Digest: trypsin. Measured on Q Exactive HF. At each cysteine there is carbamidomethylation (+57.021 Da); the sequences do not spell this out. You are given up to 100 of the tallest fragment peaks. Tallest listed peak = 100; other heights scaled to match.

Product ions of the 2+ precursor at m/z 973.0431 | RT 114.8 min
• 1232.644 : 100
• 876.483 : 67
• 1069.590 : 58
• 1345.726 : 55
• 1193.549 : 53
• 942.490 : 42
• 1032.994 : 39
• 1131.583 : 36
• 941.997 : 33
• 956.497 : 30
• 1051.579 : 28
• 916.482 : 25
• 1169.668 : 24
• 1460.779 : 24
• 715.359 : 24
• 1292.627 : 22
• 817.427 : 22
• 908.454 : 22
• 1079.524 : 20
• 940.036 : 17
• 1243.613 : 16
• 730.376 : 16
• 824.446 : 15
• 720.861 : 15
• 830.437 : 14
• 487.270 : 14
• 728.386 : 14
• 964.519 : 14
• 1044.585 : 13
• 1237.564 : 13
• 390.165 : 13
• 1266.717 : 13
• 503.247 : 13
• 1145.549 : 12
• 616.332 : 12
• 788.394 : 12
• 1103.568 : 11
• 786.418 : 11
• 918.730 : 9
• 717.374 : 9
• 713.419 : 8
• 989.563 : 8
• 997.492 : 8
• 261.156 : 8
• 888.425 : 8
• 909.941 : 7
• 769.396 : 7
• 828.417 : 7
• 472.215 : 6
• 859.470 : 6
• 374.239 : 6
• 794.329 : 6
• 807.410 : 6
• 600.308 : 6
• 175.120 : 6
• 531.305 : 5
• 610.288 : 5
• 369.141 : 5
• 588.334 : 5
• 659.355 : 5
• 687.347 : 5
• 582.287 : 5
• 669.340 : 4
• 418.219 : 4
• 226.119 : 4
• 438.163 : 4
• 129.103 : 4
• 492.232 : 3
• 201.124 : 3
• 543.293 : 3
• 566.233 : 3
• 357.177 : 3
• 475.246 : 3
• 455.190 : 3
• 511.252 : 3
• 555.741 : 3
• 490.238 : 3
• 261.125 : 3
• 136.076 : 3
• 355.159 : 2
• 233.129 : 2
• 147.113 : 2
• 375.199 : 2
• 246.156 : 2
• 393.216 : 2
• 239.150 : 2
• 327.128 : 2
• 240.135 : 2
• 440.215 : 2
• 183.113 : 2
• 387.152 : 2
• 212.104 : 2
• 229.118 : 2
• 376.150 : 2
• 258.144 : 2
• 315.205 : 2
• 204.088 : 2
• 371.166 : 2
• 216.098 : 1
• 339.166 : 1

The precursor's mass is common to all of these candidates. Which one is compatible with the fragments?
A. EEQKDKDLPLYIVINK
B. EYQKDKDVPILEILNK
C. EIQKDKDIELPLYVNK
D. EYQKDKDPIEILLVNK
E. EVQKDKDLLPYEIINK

The answer is E. b and y ions matched to peaks: 5 for A, 4 for B, 2 for C, 2 for D and 13 for E.

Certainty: high
Fragment ions:
876.483 y7
1069.590 b9
956.497 b8
1051.579 b9-H2O
1460.779 y12
730.376 PYEIIN internal
720.861 b12-H2O²⁺
728.386 b6
964.519 precursor-NH3²⁺
390.165 PYE internal
503.247 LPYE internal
616.332 PYEII internal
786.418 b13²⁺
989.563 y8
261.156 y2
859.470 y7-NH3
374.239 y3
600.308 b5
582.287 b5-H2O
129.103 y1-H2O
201.124 a2
357.177 b3
136.076 imm. Y
147.113 y1
229.118 b2
339.166 b3-H2O